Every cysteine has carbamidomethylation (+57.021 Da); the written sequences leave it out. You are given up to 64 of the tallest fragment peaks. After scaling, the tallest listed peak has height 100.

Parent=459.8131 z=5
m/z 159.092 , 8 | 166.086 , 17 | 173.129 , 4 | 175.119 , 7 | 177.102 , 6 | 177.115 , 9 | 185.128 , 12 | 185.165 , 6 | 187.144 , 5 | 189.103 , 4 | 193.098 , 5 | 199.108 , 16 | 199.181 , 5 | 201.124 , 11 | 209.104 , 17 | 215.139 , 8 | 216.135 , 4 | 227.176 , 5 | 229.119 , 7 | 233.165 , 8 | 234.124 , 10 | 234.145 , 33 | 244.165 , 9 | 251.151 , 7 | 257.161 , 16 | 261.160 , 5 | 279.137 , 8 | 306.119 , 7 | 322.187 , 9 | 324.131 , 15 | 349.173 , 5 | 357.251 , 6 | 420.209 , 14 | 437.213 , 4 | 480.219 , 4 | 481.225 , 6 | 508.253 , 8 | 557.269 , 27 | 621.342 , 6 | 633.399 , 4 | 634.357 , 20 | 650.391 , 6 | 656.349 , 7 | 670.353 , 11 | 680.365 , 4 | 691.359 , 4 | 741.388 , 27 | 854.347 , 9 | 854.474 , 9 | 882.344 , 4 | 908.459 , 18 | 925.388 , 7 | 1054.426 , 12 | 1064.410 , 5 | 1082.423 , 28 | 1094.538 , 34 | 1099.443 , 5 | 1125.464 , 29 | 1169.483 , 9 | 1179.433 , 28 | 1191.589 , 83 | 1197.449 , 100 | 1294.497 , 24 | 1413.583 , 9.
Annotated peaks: 234.15 -> y2, 349.17 -> y3, 420.21 -> y4, 557.27 -> y5, 279.14 -> y5 2+, 670.35 -> y6, 741.39 -> y7, 854.47 -> y8, 209.10 -> b2, 1082.42 -> b10, 1197.45 -> b11, 1294.50 -> b12, 216.14 -> y2-H2O, 166.09 -> y3-H2O 2+, 1064.41 -> b10-H2O, 1179.43 -> b11-H2O, 1054.43 -> a10, 173.13 -> int(SI-CO), 185.13 -> int(IA), 201.12 -> int(SI), 233.17 -> int(FI-CO), 251.15 -> int(IH), 261.16 -> int(FI), 322.19 -> int(AIH), 324.13 -> int(HAD), 437.21 -> int(IHAD)
Suggested sequence: AHFSISNSAEDPFIAIHADSK with a calcium ion in place of two protons (+37.947 Da); the site is not settled [0.90]
Neutral mass: 2294.029 Da

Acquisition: organism=Mus musculus. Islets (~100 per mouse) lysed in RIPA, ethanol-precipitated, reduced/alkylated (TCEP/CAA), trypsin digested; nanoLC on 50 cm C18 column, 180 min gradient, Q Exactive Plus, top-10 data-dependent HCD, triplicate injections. Conditions of this sample: strain: NOD; material: pancreatic islets. For digestion, trypsin was used. Note that fragments of known charge are reported as if singly charged.